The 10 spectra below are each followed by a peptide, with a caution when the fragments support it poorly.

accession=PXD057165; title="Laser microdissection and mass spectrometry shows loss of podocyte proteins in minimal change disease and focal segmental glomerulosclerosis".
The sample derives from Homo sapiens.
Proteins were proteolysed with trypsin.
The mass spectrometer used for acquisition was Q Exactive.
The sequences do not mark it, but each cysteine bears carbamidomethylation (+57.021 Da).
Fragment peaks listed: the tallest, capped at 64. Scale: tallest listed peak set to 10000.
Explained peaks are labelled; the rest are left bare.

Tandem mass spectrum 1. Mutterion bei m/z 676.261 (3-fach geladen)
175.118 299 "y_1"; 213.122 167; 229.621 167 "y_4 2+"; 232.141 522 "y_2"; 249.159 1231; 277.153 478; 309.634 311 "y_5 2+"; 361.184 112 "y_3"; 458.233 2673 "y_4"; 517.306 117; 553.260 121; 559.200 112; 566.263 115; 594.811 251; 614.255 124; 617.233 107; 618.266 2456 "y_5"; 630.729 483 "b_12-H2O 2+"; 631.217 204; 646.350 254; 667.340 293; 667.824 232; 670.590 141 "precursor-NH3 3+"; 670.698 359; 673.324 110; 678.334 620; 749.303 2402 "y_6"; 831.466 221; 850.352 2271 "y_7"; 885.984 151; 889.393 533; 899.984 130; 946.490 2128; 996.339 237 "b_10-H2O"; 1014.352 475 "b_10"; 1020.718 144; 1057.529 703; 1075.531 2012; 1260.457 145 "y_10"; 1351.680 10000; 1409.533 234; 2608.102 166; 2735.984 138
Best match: AGEEGHEGCSYTMCPEGR
Certainty: confident, 99%
Other candidates: none found
Protein: Tensin-2 (TNS2, Q63HR2)
Location: 760-777
Residues the ladder does not order: A1-G8, C9-S10

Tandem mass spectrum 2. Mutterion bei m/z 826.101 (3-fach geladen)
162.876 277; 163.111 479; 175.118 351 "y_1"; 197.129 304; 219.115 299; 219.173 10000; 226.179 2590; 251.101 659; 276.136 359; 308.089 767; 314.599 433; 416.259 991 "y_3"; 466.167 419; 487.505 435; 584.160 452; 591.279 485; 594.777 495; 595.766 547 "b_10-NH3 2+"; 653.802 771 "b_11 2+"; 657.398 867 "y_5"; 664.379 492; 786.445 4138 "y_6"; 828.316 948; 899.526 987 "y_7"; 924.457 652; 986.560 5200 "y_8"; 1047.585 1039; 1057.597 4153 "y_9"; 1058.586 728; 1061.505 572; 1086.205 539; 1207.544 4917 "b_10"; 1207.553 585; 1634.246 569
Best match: NTVSREELM[+15.9949]MVLASLEQLQIR
Certainty: possible, 45%
Other candidates: NTVSREELMM[+15.9949]VLASLEQLQIR [possible, 40%]
Too few site-determining ions to place the modification firmly.
Protein: Laminin subunit alpha-5 (LAMA5, O15230)
Location: 1776-1796

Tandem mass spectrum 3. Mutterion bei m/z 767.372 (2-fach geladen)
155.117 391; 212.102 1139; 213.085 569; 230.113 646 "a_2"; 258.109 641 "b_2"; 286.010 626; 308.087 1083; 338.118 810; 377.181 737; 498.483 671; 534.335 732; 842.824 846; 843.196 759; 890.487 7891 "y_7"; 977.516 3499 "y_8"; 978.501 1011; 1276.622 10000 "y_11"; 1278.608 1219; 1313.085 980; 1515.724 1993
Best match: QEPSDSPMFIINR
Certainty: probable, 90%
Other candidates: none found
Protein: Desmoglein-1 (DSG1, Q02413)
Location: 201-213
Residues the ladder does not order: Q1-E2, P3-D5, P7-R13

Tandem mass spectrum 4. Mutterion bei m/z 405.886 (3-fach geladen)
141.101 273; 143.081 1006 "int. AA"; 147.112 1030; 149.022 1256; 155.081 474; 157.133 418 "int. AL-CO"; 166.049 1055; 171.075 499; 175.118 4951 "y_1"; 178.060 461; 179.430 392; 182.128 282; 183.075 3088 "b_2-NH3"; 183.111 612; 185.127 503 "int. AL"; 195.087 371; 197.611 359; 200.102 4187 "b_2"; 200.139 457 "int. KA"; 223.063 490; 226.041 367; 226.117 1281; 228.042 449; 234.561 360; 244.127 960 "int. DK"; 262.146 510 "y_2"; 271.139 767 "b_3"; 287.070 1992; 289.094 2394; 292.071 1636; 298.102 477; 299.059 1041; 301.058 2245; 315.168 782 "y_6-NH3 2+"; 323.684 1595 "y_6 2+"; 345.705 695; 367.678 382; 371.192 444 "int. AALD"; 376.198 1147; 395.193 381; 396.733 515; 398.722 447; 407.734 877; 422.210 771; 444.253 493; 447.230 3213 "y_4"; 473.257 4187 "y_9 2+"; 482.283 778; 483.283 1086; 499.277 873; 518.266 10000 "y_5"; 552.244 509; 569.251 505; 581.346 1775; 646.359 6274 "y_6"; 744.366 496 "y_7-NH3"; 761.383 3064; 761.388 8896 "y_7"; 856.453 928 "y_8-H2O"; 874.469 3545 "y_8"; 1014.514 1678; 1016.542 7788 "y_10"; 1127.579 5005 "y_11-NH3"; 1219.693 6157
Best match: AQAALDKANASR
Certainty: confident, 99%
Other candidates: none found
Protein: Laminin subunit beta-2 (LAMB2, P55268)
Location: 1491-1502
Residues the ladder does not order: A1-Q2, N9-A10

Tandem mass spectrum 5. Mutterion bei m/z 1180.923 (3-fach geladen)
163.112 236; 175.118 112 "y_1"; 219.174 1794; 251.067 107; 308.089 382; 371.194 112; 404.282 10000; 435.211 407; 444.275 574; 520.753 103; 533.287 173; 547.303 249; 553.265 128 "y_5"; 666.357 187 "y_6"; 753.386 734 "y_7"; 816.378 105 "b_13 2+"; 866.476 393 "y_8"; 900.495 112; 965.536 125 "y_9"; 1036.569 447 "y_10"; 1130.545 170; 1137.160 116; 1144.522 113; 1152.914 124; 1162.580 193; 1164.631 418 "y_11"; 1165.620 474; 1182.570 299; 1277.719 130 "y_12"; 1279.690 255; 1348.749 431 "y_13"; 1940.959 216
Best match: EKM[+15.9949]TQIM[+15.9949]FETFNVPAMYVAIQAVLSLYASGR
Certainty: likely, 65%
Other candidates: EKMTQIM[+15.9949]FETFNVPAM[+15.9949]YVAIQAVLSLYASGR [unlikely, 15%]; EKM[+15.9949]TQIMFETFNVPAM[+15.9949]YVAIQAVLSLYASGR [unlikely, 10%]
Too few site-determining ions to place the modification firmly.

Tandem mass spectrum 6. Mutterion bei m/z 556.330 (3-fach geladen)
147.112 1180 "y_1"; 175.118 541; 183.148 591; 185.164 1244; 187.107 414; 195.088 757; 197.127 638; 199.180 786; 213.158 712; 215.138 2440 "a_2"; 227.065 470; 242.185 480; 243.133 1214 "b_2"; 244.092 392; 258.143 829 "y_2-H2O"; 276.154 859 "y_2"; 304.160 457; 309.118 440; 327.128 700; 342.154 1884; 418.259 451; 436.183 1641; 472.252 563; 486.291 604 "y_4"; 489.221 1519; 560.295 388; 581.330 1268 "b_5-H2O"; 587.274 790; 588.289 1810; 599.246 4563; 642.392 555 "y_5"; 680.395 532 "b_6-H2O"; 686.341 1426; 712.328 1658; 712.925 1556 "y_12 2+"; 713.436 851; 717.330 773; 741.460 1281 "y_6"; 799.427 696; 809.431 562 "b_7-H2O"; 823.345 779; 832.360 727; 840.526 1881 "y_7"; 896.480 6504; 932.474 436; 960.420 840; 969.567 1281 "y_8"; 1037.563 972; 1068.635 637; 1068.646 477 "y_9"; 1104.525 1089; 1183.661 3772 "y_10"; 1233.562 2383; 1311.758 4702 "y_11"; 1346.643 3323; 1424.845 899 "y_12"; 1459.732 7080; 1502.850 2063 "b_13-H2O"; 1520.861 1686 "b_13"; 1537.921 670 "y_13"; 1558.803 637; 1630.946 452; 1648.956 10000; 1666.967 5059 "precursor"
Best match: ELLKDVEVVRPLEK
Certainty: confident, 99%
Other candidates: none found
Protein: Nestin (NES, P48681)
Location: 595-608
Residues the ladder does not order: P11-L12

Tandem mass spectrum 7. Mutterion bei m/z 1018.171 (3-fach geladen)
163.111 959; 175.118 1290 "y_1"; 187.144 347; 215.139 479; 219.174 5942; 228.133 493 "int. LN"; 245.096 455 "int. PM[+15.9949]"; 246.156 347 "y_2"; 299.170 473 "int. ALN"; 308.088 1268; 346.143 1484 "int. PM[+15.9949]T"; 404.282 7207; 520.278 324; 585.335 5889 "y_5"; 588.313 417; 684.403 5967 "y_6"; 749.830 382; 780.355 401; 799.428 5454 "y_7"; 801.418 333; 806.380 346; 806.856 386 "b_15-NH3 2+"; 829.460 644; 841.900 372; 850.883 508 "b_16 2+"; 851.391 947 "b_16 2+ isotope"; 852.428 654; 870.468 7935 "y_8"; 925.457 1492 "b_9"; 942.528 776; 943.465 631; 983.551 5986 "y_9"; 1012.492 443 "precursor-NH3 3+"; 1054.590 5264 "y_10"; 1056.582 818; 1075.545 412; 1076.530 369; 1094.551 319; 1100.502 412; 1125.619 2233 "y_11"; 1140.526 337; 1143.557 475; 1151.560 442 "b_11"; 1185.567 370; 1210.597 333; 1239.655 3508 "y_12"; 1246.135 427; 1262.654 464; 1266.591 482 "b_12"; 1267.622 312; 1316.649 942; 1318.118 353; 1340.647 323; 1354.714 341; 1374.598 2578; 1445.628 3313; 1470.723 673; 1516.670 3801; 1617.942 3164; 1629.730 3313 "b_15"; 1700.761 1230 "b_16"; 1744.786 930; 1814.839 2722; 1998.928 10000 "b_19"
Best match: [+42.0106]-AAPM[+15.9949]TPAARPEDYEAALNAALADVPELAR
Certainty: confident, 99%
Other candidates: none found
Protein: 1,4-alpha-glucan-branching enzyme (GBE1, Q04446)
Location: 2-30
Residues the ladder does not order: A1-R9, P10-E11, Y13-A15, P25-L27

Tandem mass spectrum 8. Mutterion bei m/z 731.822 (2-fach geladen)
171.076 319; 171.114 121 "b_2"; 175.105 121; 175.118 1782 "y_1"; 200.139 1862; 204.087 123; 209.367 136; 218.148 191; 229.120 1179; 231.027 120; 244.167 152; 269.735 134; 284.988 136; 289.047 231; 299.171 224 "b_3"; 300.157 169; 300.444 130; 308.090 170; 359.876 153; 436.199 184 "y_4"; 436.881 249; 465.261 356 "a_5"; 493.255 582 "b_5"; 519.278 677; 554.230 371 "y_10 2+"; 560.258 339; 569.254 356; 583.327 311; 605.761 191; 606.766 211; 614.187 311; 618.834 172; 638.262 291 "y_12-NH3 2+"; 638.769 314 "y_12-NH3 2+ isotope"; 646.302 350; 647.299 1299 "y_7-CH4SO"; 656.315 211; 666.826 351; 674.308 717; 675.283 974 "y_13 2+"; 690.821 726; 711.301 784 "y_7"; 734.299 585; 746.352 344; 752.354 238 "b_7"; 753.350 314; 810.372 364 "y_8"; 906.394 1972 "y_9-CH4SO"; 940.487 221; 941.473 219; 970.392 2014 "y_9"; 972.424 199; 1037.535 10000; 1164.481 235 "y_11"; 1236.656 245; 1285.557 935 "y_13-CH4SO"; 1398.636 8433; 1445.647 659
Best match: IGQGHCVSGMGM[+15.9949]GR
Certainty: probable, 90%
Other candidates: IGQGHCVSGM[+15.9949]GMGR [unlikely, 10%]
Too few site-determining ions to place the modification firmly.
Protein: Fibrillin-1 (FBN1, P35555)
Location: 2681-2694
Residues the ladder does not order: S8-M10, G11-G13

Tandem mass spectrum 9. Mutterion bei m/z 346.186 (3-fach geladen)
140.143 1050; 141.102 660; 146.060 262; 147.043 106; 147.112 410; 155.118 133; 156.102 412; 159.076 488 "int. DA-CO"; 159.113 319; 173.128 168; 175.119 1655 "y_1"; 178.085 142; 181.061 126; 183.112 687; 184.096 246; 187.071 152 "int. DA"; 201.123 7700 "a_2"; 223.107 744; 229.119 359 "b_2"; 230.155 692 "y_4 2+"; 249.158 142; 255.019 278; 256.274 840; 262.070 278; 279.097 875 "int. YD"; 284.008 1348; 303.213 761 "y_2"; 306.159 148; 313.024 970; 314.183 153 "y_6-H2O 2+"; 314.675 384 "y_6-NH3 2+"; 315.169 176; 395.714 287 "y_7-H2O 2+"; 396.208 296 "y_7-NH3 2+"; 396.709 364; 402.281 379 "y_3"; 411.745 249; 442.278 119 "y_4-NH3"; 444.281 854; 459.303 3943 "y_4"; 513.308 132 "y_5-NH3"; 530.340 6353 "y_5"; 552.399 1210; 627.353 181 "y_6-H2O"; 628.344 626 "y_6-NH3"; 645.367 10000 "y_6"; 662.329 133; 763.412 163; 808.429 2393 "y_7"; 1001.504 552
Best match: DLYDAGVKR
Certainty: confident, 99%
Other candidates: none found
Residues the ladder does not order: D1-L2

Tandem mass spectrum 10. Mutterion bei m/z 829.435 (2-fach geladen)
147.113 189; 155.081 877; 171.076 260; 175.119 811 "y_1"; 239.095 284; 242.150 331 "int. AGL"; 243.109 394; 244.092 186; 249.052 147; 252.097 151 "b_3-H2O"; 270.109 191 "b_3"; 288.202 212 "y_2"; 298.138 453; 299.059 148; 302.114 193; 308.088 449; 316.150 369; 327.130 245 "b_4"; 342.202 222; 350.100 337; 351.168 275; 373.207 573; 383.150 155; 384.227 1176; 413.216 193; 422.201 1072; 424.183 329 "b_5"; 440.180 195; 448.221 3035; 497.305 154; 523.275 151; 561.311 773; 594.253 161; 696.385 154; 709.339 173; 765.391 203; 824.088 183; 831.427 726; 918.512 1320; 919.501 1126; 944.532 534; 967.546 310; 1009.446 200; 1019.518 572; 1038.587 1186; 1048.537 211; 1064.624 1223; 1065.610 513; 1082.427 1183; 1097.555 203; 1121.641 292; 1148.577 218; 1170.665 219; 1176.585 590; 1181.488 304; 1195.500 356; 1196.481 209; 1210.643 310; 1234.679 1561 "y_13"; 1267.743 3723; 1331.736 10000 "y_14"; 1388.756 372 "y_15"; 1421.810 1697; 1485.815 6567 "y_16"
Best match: GDPGPAGLPGKDGPPGLR
Certainty: probable, 90%
Other candidates: none found
Protein: Collagen alpha-1(V) chain (COL5A1, P20908)
Location: 1039-1056
Residues the ladder does not order: G1-D2, A6-G16